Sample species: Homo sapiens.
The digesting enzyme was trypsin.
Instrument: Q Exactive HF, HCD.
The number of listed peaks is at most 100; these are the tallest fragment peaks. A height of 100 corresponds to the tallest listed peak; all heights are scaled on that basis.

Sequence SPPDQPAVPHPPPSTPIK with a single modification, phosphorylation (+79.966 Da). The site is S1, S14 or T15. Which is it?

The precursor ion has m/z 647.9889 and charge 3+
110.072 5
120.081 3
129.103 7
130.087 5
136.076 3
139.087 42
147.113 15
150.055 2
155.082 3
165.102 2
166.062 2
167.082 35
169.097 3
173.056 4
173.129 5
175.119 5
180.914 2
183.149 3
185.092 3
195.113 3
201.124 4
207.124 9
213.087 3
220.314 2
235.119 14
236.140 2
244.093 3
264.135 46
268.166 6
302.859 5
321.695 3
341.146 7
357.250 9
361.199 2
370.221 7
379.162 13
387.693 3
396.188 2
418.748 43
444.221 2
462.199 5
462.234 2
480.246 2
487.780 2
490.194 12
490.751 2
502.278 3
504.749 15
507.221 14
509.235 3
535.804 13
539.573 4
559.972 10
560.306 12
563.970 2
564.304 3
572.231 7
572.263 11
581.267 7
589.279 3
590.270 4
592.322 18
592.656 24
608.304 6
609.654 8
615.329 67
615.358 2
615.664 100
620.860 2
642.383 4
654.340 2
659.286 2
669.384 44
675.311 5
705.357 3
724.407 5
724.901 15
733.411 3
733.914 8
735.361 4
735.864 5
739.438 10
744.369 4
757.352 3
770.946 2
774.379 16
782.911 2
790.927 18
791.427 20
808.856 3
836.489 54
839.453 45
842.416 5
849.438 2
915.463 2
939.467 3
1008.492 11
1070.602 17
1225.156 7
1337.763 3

Fits S1, not S14: y13²⁺ at 669.384, y8 at 836.489 and y16²⁺ at 839.453. The site that agrees with y13²⁺ at 669.384, y8 at 836.489 and y16²⁺ at 839.453 is S1 and not T15. Modification site S1, peptide S[+79.9663]PPDQPAVPHPPPSTPIK.

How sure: 99%
Identified fragments: 147.113 is y1, 357.250 is y3, 642.383 is y6, 321.695 is y6²⁺, 739.438 is y7, 370.221 is y7²⁺, 836.489 is y8, 418.748 is y8²⁺, 1070.602 is y10, 535.804 is y10²⁺, 620.860 is y12²⁺, 1337.763 is y13, 669.384 is y13²⁺, 733.411 is y14²⁺, 790.927 is y15²⁺, 839.453 is y16²⁺, 559.972 is y16³⁺, 592.322 is y17³⁺, 129.103 is y1-H2O, 130.087 is y1-NH3, 724.407 is y14-H2O²⁺, 724.901 is y14-NH3²⁺, 167.082 is b2-H3PO4, 264.135 is b3-H3PO4, 379.162 is b4-H3PO4, 507.221 is b5-H3PO4, 675.311 is b7-H3PO4, 774.379 is b8-H3PO4, 1008.492 is b10-H3PO4, 504.749 is b10-H3PO4²⁺, 744.369 is b15-H3PO4²⁺, 849.438 is b17-H3PO4²⁺, 615.329 is precursor-H3PO4³⁺, 169.097 is internal-PA, 185.092 is internal-PS, 195.113 is internal-PP, 207.124 is internal-PH-CO, 213.087 is internal-PD, 235.119 is internal-PH, 244.093 is internal-DQ, 268.166 is internal-PAV, 341.146 is internal-PDQ, 480.246 is internal-PPPST, 502.278 is internal-PAVPH, 509.235 is internal-PDQPA, 608.304 is internal-PDQPAV, 110.072 is imm. H, 560.306 is y16³⁺+i, 592.656 is y17³⁺+i, 615.664 is precursor-H3PO4³⁺+i, 791.427 is y15²⁺+i